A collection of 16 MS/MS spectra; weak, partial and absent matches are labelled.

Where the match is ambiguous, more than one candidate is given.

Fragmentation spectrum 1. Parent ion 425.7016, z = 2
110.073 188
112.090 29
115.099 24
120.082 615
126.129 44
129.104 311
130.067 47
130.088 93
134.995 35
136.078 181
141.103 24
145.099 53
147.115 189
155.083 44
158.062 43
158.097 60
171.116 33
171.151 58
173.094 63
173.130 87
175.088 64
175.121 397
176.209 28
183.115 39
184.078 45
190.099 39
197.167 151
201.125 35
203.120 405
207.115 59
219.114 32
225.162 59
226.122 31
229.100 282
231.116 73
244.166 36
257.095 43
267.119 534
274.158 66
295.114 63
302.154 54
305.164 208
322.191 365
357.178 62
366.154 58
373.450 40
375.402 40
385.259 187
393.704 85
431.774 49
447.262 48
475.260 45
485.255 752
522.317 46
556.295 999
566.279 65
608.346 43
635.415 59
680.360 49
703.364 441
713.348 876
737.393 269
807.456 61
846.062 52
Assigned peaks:
y1+ +R: 175.12
y2+ +F: 322.19
y3+ +Y: 485.26
y4+ +A: 556.30
y5+ +F: 703.36
b2+ +M(ox)F: 295.11
b3+ +A: 366.15
y2-NH3+: 305.16
b2-CH4SO+: 231.12
b3-CH4SO+: 302.15
a2+: 267.12
prec-CH4SO++: 393.70
internal-FA: 219.11
immonium R-NH3: 112.09
immonium F: 120.08
immonium Y: 136.08
Interpretation: M(ox)FAYFR [very high]
Modifications: oxidation on M1 | Bond coverage: 5 of 5 | Measured neutral mass: 849.389 Da

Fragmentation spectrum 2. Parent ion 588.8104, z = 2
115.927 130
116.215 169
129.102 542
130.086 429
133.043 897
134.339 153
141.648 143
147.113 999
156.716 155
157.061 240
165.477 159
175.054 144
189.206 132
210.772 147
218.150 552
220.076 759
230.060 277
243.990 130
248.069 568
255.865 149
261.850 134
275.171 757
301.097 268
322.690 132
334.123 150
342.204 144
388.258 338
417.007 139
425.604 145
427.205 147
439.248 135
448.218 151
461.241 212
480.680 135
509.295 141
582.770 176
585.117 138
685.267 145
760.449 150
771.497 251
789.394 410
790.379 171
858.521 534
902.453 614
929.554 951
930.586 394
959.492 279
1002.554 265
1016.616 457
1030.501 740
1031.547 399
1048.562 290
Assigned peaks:
y1+ +K: 147.11
y2+ +A: 218.15
y3+ +G: 275.17
y4+ +I: 388.26
y7+ +NRI: 771.50
y8+ +S: 858.52
y9+ +A: 929.55
b2+ +C(cam)S: 248.07
b8+: 902.45
b9+ +G: 959.49
b10+ +A: 1030.50
y1-H2O+: 129.10
y1-NH3+: 130.09
b2-H2O+: 230.06
b3-H2O+: 301.10
a1+: 133.04
a2+: 220.08
Interpretation: C(cam)SASNRIIGAK [very high]
Modifications: carbamidomethylation on C1 | Bond coverage: 7 of 10 | Measured neutral mass: 1175.606 Da

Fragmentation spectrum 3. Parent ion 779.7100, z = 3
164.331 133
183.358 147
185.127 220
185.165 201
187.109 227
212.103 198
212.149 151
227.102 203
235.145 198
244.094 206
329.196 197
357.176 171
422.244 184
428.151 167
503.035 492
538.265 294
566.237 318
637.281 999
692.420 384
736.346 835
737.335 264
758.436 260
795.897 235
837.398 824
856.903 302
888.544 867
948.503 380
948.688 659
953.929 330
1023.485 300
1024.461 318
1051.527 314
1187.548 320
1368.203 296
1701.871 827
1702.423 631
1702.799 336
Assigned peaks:
y5+: 566.24
y6+ +A: 637.28
y7+ +V: 736.35
y8+ +T: 837.40
y9+ +W: 1023.49
b9+: 1051.53
Interpretation: ILHQTQDSQVYWTVAC(cam)GSSR with an M+1 precursor [high]
Modifications: carbamidomethylation on C16 | Bond coverage: 6 of 19 | Measured neutral mass: 2336.108 Da (M+1 peak)

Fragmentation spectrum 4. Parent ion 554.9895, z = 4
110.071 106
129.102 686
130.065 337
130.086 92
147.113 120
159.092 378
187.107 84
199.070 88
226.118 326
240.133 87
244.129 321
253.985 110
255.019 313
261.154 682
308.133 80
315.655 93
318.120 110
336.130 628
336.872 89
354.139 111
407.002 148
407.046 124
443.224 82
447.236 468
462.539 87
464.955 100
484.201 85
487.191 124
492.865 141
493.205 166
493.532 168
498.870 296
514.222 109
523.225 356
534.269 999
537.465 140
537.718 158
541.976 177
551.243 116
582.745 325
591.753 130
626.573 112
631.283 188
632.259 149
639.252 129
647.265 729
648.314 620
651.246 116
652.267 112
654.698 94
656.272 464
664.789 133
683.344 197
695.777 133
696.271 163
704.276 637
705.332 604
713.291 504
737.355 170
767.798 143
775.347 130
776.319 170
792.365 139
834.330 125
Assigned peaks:
y1+ +K: 147.11
y2+ +N: 261.15
y3+ +W: 447.24
y4+ +S: 534.27
y5+ +N: 648.31
y6+ +G: 705.33
y7+ +S: 792.37
b3+ +ESH: 354.14
b9++: 591.75
b10++ +E: 656.27
b11++ +N: 713.29
y1-H2O+: 129.10
y1-NH3+: 130.09
y2-NH3+: 244.13
y5-NH3+: 631.28
y5-H2O++: 315.66
y7-NH3+: 775.35
b2-H2O+: 199.07
b3-H2O+: 336.13
b5-H2O+: 651.25
b9-H2O++: 582.75
b10-H2O++: 647.27
b11-H2O++: 704.28
b13-H2O++: 776.32
immonium H: 110.07
immonium W: 159.09
Interpretation: ESHWEENRNENSGNSWNK [very high]
Modifications: none | Bond coverage: 10 of 17 | Measured neutral mass: 2215.929 Da

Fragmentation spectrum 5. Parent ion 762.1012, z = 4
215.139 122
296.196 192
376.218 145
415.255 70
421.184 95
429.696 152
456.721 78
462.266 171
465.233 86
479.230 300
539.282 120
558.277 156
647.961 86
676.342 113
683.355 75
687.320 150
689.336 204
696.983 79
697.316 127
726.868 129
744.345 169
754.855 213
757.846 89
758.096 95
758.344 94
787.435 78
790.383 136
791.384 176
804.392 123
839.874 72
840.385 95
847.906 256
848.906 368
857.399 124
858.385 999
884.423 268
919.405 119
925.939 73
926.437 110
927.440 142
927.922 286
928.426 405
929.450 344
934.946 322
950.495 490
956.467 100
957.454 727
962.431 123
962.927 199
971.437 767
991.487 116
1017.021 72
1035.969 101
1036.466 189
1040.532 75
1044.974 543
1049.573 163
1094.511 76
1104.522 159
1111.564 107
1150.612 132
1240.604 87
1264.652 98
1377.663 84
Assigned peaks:
y3+ +TQK: 376.22
y4+ +Y: 539.28
y5+ +H: 676.34
y6+ +N: 790.38
y7+ +H: 927.44
y8+ +L: 1040.53
y9+ +A: 1111.56
y10+ +E: 1240.60
y11+ +H: 1377.66
y11++: 689.34
y12++ +M: 754.86
y13++ +V: 804.39
y14++ +S: 847.91
y15++ +C(cam): 927.92
y16++ +S: 971.44
y16+++: 647.96
y17++ +F: 1044.97
y17+++: 696.98
y18++ +V: 1094.51
b4+: 558.28
b5+ +E: 687.32
b6+ +G: 744.35
b7+ +N: 858.39
b7++: 429.70
b8+ +V: 957.45
b8++: 479.23
b9+ +F: 1104.52
y15-NH3++: 919.41
y16-H2O++: 962.43
y16-NH3++: 962.93
y17-H2O++: 1035.97
y17-NH3++: 1036.47
b7-NH3++: 421.18
prec-NH3++++: 757.85
y17+++ isotope: 697.32
prec-NH3++++ isotope: 758.10
prec-NH3++++ 2nd isotope: 758.34
y15++ isotope: 928.43
Interpretation: SRWQEGNVFSC(cam)SVMHEALHNHYTQK [moderate] / SRWQQ(deam)GNVFSC(cam)SVMHEALHNHYTQK [very low]
Measured neutral mass: 3044.376 Da

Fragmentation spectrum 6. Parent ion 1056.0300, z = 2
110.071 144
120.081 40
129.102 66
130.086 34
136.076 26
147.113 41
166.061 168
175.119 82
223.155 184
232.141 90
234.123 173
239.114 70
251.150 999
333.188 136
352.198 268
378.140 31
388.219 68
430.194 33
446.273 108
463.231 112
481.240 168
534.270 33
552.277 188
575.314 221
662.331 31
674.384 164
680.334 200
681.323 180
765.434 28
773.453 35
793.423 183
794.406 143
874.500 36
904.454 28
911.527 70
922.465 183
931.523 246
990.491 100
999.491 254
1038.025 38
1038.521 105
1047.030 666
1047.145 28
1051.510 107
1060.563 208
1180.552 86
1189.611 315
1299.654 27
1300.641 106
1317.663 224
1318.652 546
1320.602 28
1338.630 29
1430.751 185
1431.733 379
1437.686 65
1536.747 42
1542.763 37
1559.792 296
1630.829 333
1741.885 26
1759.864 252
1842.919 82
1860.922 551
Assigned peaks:
y1+ +R: 175.12
y2+ +G: 232.14
y3+ +T: 333.19
y4+ +L: 446.27
y5+ +E: 575.31
y6+ +V: 674.38
y7+ +V: 773.45
y8+ +T: 874.50
y9+ +G: 931.52
y10+ +E: 1060.56
y11+ +E: 1189.61
y12+ +Q(deam): 1318.65
y13+ +I: 1431.73
y14+ +Q: 1559.79
y15+ +A: 1630.83
y16+ +E: 1759.86
y17+ +T: 1860.92
y18++ +H: 999.49
b2+ +LH: 251.15
b3+ +T: 352.20
b4+ +E: 481.24
b5+ +A: 552.28
b6+ +Q: 680.33
b7+ +I: 793.42
b8+ +Q(deam): 922.47
b9+ +E: 1051.51
b10+ +E: 1180.55
b12+ +GT: 1338.63
b13+ +V: 1437.69
b14+ +V: 1536.75
y12-H2O+: 1300.64
y14-NH3+: 1542.76
y17-H2O+: 1842.92
y18-H2O++: 990.49
b4-H2O+: 463.23
b5-H2O+: 534.27
b6-H2O+: 662.33
b8-H2O+: 904.45
b12-H2O+: 1320.60
a2+: 223.16
prec-H2O++: 1047.03
internal-HT: 239.11
internal-TEAQ: 430.19
immonium H: 110.07
Interpretation: LHTEAQIQ(deam)EEGTVVELTGR [low] / LHTEAQ(deam)IQEEGTVVELTGR [low]
Measured neutral mass: 2110.045 Da

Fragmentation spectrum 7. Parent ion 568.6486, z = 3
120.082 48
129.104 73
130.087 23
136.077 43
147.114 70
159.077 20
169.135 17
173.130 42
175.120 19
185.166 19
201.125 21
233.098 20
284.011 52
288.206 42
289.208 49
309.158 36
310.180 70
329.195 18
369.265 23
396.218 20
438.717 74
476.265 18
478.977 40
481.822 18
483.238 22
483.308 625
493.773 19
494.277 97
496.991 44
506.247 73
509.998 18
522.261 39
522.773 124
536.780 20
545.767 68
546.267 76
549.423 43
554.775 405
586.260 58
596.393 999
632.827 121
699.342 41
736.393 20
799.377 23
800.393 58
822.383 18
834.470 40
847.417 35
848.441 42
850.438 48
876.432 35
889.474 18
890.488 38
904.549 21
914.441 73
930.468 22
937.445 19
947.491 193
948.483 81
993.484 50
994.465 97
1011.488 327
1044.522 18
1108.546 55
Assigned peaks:
y1+ +K: 147.11
y2+ +Y: 310.18
y4+ +M(ox)E: 586.26
y5+ +I: 699.34
y6+ +T: 800.39
y7+ +N: 914.44
y8+ +P: 1011.49
y8++: 506.25
y9+ +P: 1108.55
y9++: 554.78
b3+ +RVL: 369.27
b4+ +N: 483.31
b5+ +L: 596.39
b8+ +PPN: 904.55
y1-H2O+: 129.10
y1-NH3+: 130.09
y4-CH4SO+: 522.26
y6-CH4SO+: 736.39
y7-CH4SO+: 850.44
y8-CH4SO+: 947.49
y8-H2O+: 993.48
y8-NH3+: 994.47
y9-CH4SO++: 522.77
y9-H2O++: 545.77
y9-NH3++: 546.27
b2-NH3++: 120.08
internal-PPN: 309.16
immonium Y: 136.08
Interpretation: RVLNLPPNTIM(ox)EYK [very high]
Modifications: oxidation on M11 | Bond coverage: 10 of 13 | Measured neutral mass: 1702.924 Da

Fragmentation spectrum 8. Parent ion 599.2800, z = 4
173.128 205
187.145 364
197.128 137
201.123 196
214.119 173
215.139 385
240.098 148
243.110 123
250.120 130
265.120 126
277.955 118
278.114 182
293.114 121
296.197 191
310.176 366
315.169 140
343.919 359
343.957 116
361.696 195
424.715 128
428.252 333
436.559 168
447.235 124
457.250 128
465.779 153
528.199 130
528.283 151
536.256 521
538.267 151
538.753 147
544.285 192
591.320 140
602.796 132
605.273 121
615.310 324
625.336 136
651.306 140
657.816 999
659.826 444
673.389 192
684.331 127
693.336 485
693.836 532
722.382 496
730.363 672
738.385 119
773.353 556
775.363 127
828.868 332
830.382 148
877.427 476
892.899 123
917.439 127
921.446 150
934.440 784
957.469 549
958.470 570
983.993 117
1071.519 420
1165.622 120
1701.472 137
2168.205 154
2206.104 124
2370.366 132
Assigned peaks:
y2+ +YK: 310.18
y3+ +H: 447.24
y7+: 877.43
y8+ +G: 934.44
y9+ +H: 1071.52
y9++: 536.26
y12++ +SGV: 657.82
y13++ +A: 693.34
y14++ +C(cam): 773.35
b2+ +LT: 215.14
b4+ +VN: 428.25
b5+ +Y: 591.32
y13-H2O++: 684.33
y15-NH3++: 828.87
y16-H2O++: 892.90
b2-H2O+: 197.13
b3-H2O+: 296.20
a2+: 187.15
internal-TV-CO: 173.13
internal-TV: 201.12
internal-VN: 214.12
internal-NY-CO: 250.12
internal-YE-CO: 265.12
internal-NY: 278.11
internal-YE: 293.11
internal-TVN: 315.17
y13++ isotope: 693.84
Interpretation: LTVNYEQC(cam)ASGVHGPEGFHYK with an M+1 precursor [moderate] / LTVNYEQ(deam)C(cam)ASGVHGPEGFHYK [very low]
Measured neutral mass: 2393.091 Da (M+1 peak)

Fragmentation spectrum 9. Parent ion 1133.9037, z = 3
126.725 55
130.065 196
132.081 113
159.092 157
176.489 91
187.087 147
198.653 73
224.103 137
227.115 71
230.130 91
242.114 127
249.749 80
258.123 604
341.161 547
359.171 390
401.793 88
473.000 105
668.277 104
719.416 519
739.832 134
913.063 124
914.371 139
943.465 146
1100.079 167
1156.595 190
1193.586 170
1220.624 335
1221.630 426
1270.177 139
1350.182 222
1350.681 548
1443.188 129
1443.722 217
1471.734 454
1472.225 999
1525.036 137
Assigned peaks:
y6+: 719.42
y10+: 1193.59
y16++: 943.47
y21++: 1220.62
y22++ +V: 1270.18
y23++ +C(cam): 1350.18
y25++ +GW: 1471.73
b2+ +AW: 258.12
b3+ +T: 359.17
b12+: 1443.72
b3-H2O+: 341.16
a2+: 230.13
immonium W: 159.09
y23++ isotope: 1350.68
y25++ isotope: 1472.23
Interpretation: AWTVGWC(cam)VELLQAFFLVADDIMDSSLTRR [high]
Modifications: carbamidomethylation on C7 | Bond coverage: 10 of 28 | Measured neutral mass: 3398.689 Da

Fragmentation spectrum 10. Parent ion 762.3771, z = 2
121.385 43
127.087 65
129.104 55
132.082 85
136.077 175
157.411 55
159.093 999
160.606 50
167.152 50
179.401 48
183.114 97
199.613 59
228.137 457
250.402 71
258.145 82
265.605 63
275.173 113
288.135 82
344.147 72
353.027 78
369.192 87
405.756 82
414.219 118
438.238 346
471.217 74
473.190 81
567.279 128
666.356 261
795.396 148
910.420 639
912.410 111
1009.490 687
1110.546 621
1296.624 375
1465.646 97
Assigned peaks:
y2+ +QK: 275.17
y3+ +Y: 438.24
y4+ +E: 567.28
y5+ +V: 666.36
y6+ +E: 795.40
y7+ +D: 910.42
y8+ +V: 1009.49
y9+ +T: 1110.55
y10+ +W: 1296.62
b3+ +GAV: 228.14
b4+ +W: 414.22
y1-H2O+: 129.10
y2-NH3+: 258.15
internal-WT: 288.14
internal-VDE: 344.15
internal-DEVE: 473.19
immonium Y: 136.08
immonium W: 159.09
Interpretation: GAVWTVDEVEYQK [very high]
Modifications: none | Bond coverage: 9 of 12 | Measured neutral mass: 1522.740 Da

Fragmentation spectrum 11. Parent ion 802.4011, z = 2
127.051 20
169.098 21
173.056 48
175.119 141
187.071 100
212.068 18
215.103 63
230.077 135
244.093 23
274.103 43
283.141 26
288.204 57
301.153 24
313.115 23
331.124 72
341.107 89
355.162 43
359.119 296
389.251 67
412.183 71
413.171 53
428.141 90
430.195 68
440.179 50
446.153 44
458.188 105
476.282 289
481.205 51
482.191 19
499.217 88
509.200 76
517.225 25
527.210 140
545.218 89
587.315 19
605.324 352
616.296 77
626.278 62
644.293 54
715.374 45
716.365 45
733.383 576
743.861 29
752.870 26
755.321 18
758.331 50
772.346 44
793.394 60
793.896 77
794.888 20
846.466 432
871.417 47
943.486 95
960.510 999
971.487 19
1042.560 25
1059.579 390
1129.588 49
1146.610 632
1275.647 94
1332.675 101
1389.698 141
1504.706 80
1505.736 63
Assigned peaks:
y1+ +R: 175.12
y2+ +L: 288.20
y3+ +T: 389.25
y4+ +S: 476.28
y5+ +E: 605.32
y6+ +Q: 733.38
y7+ +L: 846.47
y8+ +N: 960.51
y9+ +V: 1059.58
y10+ +S: 1146.61
y11+ +E: 1275.65
y12+ +G: 1332.68
y13+ +G: 1389.70
y14++ +N(deam): 752.87
b2+ +VN(deam): 215.10
b5+ +GGE: 458.19
b6+ +S: 545.22
b7+ +V: 644.29
b8+ +N: 758.33
b9+ +L: 871.42
y5-H2O+: 587.32
y6-H2O+: 715.37
y6-NH3+: 716.37
y8-NH3+: 943.49
y9-NH3+: 1042.56
y10-NH3+: 1129.59
y14-H2O++: 743.86
b5-H2O+: 440.18
b6-H2O+: 527.21
b7-H2O+: 626.28
a5+: 430.20
a6+: 517.23
a7+: 616.30
prec-H2O++: 793.39
internal-N(deam)G: 173.06
internal-GE: 187.07
internal-N(deam)GG: 230.08
internal-GGE: 244.09
internal-GES: 274.10
internal-SVN-H2O: 283.14
internal-SVN: 301.15
internal-GGES: 331.12
internal-N(deam)GGE: 359.12
prec-H2O++ isotope: 793.90
Interpretation: VN(deam)GGESVNLQESTLR [very high]
Modifications: deamidation on N2 | Bond coverage: 14 of 14 | Measured neutral mass: 1602.788 Da

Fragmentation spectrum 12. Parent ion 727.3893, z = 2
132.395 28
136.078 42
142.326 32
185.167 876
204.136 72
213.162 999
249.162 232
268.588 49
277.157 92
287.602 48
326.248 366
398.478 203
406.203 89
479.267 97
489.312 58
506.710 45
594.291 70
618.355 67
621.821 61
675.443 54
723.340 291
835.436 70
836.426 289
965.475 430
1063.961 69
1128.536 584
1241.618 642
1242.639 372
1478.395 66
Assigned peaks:
y2+ +GK: 204.14
y4+ +FQ: 479.27
y5+ +N(deam): 594.29
y6+ +E: 723.34
y7+ +L: 836.43
y8+ +E: 965.48
y9+ +Y: 1128.54
y10+ +L: 1241.62
b2+ +VI: 213.16
b3+ +L: 326.25
b4+ +Y: 489.31
b5+ +E: 618.36
a2+: 185.17
internal-LY-CO: 249.16
internal-LY: 277.16
internal-LYE: 406.20
immonium Y: 136.08
Interpretation: VILYELEN(deam)FQGK [high]
Modifications: deamidation on N8 | Bond coverage: 8 of 11 | Measured neutral mass: 1452.764 Da

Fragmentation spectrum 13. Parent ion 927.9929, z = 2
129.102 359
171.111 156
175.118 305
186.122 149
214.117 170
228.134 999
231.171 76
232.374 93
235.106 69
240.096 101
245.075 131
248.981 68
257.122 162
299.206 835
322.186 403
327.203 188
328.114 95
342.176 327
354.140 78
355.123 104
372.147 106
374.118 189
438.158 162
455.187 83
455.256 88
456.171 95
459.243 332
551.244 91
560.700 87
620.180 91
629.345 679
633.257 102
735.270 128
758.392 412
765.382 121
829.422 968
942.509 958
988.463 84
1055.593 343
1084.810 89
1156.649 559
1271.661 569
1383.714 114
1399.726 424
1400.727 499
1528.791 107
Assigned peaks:
y1+ +R: 175.12
y2+ +F: 322.19
y3+ +H: 459.24
y5+ +GL: 629.35
y6+ +E: 758.39
y7+ +A: 829.42
y8+ +L: 942.51
y9+ +I: 1055.59
y10+ +T: 1156.65
y11+ +D: 1271.66
y12+ +Q: 1399.73
b2+ +IG: 171.11
b3+ +G: 228.13
b4+ +V: 327.20
b5+ +Q: 455.26
a4+: 299.21
internal-GGV: 214.12
internal-QQ: 257.12
internal-GGVQ: 342.18
internal-QQD: 372.15
y12+ isotope: 1400.73
Interpretation: IGGVQQDTILAEGLHFR with an M+1 precursor [high]
Modifications: none | Bond coverage: 14 of 16 | Measured neutral mass: 1853.971 Da (M+1 peak)

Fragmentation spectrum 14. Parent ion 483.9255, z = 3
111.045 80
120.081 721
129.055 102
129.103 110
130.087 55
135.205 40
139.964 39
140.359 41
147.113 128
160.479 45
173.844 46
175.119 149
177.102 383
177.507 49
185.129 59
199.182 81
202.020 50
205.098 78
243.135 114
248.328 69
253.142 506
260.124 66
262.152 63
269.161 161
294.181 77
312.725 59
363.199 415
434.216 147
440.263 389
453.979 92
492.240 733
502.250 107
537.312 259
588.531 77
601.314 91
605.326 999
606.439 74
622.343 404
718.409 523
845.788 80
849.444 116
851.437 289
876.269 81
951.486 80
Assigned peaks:
y1+ +R: 175.12
y2+ +S: 262.15
y3+ +T: 363.20
y4+ +E: 492.24
y5+ +L: 605.33
y6+ +L: 718.41
y7+ +M: 849.44
b3+ +TSA: 260.12
b5+ +IE: 502.25
b6+ +V: 601.31
y11-H2O++: 622.34
internal-AI: 185.13
internal-IE: 243.14
Interpretation: TSAIEVMLLETSR [very high]
Modifications: none | Bond coverage: 9 of 12 | Measured neutral mass: 1448.755 Da

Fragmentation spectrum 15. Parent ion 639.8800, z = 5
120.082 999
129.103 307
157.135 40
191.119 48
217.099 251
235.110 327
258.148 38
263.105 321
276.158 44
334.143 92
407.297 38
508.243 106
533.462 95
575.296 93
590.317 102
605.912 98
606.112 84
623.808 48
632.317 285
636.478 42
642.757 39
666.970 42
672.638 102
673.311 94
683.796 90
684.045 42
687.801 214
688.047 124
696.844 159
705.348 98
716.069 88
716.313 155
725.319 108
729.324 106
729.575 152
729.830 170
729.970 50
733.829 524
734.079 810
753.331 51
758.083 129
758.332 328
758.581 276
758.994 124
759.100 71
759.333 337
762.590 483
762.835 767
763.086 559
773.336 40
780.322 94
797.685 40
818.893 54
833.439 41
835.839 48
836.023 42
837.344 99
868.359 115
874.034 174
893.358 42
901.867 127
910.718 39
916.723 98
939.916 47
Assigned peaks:
y2+ +EK: 276.16
y5+ +GEK: 590.32
y6+ +D: 705.35
y7+ +K: 833.44
y10++ +STQ: 575.30
y11++ +N: 632.32
y12++ +E: 696.84
y16++: 939.92
y17+++ +H: 672.64
y20+++ +SGD: 758.99
y23+++ +DDD: 874.03
y24+++ +K: 916.72
b2+ +FD: 263.11
b3+ +A: 334.14
b14++: 780.32
b15++ +N: 837.34
b16++ +E: 901.87
y1-H2O+: 129.10
y2-H2O+: 258.15
y11-NH3++: 623.81
b16-NH3++: 893.36
a2+: 235.11
immonium F: 120.08
y20+++ isotope: 759.33
Interpretation: FDALKDDDSGDHDQNEENSTQKDGEKEK with an M+1 precursor [low] / FDALKDDDSGDHDQNEEN(deam)STQKDGEKEK [very low] / FDALKDDDSGDHDQN(deam)EENSTQKDGEKEK [very low]
Measured neutral mass: 3194.364 Da (M+1 peak)

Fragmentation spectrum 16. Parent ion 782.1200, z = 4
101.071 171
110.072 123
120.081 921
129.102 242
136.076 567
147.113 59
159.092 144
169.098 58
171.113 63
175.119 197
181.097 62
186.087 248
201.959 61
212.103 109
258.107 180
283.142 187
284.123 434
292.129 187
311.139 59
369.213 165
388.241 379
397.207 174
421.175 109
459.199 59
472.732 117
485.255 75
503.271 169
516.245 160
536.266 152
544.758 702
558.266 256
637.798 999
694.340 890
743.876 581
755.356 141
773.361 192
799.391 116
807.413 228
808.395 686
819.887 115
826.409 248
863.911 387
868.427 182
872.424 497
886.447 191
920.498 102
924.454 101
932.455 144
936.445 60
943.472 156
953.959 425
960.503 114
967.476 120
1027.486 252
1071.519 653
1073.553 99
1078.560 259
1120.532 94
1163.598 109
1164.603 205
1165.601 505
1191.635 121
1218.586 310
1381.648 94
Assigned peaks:
y1+ +R: 175.12
y3+ +GR: 388.24
y4+ +D: 503.27
y8+++: 283.14
y9++ +P: 472.73
y10++ +S: 516.25
y11++ +G: 544.76
y12++ +W: 637.80
y13++ +L: 694.34
y14++ +V: 743.88
y15++ +E: 808.40
y16++ +Q: 872.42
y17++ +Y: 953.96
y18++ +F: 1027.49
b4+: 459.20
b5+ +V: 558.27
b8+ +GGT: 773.36
b9+ +L: 886.45
b10+ +G: 943.47
b11+ +Q: 1071.52
b11++: 536.27
b12+ +F: 1218.59
b13+ +Y: 1381.65
b14++ +Q: 755.36
b15++ +E: 819.89
y4-H2O+: 485.26
y15-H2O++: 799.39
y16-NH3++: 863.91
b9-H2O+: 868.43
internal-PA: 169.10
internal-LG: 171.11
internal-GQ: 186.09
internal-QE: 258.11
internal-YQ: 292.13
internal-FY: 311.14
internal-YQE: 421.18
immonium Q: 101.07
immonium H: 110.07
immonium F: 120.08
immonium Y: 136.08
immonium W: 159.09
Interpretation: FSSHVGGTLGQFYQEVLWGSPAASDDGRR with an M+1 precursor [high]
Modifications: none | Bond coverage: 19 of 28 | Measured neutral mass: 3124.451 Da (M+1 peak)

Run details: organism=Homo sapiens. Digestion was done with trypsin. The peptide ions were fragmented by HCD.